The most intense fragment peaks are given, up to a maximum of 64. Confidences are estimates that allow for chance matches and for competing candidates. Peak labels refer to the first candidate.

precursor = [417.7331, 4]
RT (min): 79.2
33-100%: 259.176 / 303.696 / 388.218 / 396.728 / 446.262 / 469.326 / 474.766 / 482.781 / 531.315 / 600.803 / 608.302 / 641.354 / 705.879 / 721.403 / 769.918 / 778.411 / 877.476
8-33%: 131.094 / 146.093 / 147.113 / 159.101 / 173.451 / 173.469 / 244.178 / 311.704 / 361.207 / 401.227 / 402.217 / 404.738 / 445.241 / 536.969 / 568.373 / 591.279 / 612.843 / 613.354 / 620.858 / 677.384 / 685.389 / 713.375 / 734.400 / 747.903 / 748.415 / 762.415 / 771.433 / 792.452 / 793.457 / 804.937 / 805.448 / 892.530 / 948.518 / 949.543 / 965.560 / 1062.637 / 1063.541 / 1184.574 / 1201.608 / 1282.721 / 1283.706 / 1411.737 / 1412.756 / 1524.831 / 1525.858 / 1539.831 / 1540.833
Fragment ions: y1 (147.113), z1 (131.094), z2 (244.178), z4 (469.326), z5^2 (303.696), z6 (721.403), z6^2 (361.207), z7 (792.452), z7^2 (396.728), z8^2 (446.262), z9^2 (474.766), z10^2 (531.315), z11^2 (612.843), z12^2 (641.354), z13^2 (705.879), z14^2 (762.415), c1 (146.093), c2 (259.176), c3 (388.218), c4 (445.241), c5 (608.302), c7 (778.411), c8 (877.476), c9 (948.518), c10 (1063.541), c11^2 (600.803), c13^2 (713.375), c14^2 (769.918), z7+H (793.457), z8+H (892.530), z9+H (949.543), z10+H (1062.637), z12+H (1282.721), z14+H (1524.831)
Peptide: QLEGYLGVADHKPLK
Match confidence: 0.99
Could also be: none
Share of listed intensity explained: 75%
Backbone bonds with an ion: 13 of 14
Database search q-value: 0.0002
Protein match: Alpha-N-acetylgalactosaminide alpha-2,6-sialyltransferase 5 (St6galnac5, Q9QYJ1)
Taxon: Mus musculus
Residues the ladder does not order: K12-P13

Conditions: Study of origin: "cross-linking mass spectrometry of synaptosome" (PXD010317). Sample: Mus musculus. Synaptosomes/microsomes isolated by sucrose-gradient centrifugation, cross-linked with 1 mM DSSO, reduced, alkylated, Lys-C/trypsin digested, SCX fractionated; C18 reversed-phase LC on Orbitrap with CID-MS2-MS3-ETD-MS2 acquisition. Recorded for this sample: run type: fraction series; strain: C57BL/6; material: hippocampus; extract: synaptosome fraction; treatment: DSSO cross-linking; fraction: SCX fraction 19. Enzyme used for proteolysis: trypsin. Mass spectrometer: LTQ Orbitrap Elite. Fragmentation method: ETD.